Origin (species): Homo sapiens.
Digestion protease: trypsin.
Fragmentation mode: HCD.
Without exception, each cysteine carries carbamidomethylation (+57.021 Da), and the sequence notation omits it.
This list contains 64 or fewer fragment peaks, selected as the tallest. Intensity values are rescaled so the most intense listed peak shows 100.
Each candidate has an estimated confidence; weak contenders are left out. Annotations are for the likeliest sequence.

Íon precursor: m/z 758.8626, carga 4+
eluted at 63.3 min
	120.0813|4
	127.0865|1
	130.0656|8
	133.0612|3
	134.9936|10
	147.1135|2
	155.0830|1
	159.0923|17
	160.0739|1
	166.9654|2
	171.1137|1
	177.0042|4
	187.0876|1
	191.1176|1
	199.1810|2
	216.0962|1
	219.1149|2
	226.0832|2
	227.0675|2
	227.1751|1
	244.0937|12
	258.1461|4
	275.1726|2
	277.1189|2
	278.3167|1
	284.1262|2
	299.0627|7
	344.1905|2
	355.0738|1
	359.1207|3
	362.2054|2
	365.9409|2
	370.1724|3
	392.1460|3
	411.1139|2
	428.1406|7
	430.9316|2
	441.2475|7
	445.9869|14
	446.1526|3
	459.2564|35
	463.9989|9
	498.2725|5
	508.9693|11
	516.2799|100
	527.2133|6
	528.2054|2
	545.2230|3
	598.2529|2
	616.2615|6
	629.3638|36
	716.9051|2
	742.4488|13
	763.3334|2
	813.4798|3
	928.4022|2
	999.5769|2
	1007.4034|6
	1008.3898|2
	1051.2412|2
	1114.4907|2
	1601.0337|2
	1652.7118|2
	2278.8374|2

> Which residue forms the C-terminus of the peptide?
Lysine [K].

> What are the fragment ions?
* 147.1135 = y1 +K
* 275.1726 = y2 +Q
* 362.2054 = y3 +S
* 459.2564 = y4 +P
* 516.2799 = y5 +G
* 629.3638 = y6 +L
* 742.4488 = y7 +L
* 813.4798 = y8 +A
* 244.0937 = b2 +DQ
* 359.1207 = b3 +D
* 446.1526 = b4 +S
* 545.2230 = b5 +V
* 616.2615 = b6 +A
* 763.3334 = b7 +F
* 1007.4034 = b9 +ED
* 258.1461 = y2-NH3
* 344.1905 = y3-H2O
* 441.2475 = y4-H2O
* 498.2725 = y5-H2O
* 226.0832 = b2-H2O
* 227.0675 = b2-NH3
* 428.1406 = b4-H2O
* 527.2133 = b5-H2O
* 598.2529 = b6-H2O
* 216.0962 = a2
* 127.0865 = internal GP-CO
* 155.0830 = internal GP
* 171.1137 = internal VA
* 191.1176 = internal AF-CO
* 199.1810 = internal LL-CO
* 219.1149 = internal AF
* 227.1751 = internal LL
* 277.1189 = internal FE
* 370.1724 = internal GPSQ
* 392.1460 = internal FED
* 120.0813 = imm. F
* 159.0923 = imm. W

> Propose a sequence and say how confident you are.
DQDSVAFEDVAVNFTHEEWALLGPSQK (prob. 0.99)